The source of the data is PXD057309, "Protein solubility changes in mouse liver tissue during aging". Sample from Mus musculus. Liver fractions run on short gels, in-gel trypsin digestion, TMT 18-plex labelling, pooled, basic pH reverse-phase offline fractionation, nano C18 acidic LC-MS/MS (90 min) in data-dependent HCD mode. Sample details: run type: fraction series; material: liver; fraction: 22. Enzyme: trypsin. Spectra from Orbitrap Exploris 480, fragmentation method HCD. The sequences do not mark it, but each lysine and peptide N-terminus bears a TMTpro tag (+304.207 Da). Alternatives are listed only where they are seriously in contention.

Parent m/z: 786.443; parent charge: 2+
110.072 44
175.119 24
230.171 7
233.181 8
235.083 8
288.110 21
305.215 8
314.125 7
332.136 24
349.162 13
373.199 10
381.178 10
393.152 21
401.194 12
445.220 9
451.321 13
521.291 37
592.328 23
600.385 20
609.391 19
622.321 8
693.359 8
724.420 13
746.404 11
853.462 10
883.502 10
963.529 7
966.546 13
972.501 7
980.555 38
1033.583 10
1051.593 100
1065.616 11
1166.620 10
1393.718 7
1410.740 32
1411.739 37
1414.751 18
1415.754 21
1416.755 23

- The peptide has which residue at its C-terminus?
  R, that is, arginine.

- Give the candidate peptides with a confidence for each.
  TDAPGPELQALR
Confidence: firm, 99%
Alternatives: -

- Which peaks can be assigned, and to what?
  175.119  y1
600.385  y5
883.502  y8
980.555  y9
1051.593  y10
1166.620  y11
521.291  b2
592.328  b3
746.404  b5
972.501  b7
963.529  y9-17
1033.583  y10-18
381.178  PGPE internal
622.321  PGPELQ internal
305.215  cleaved tag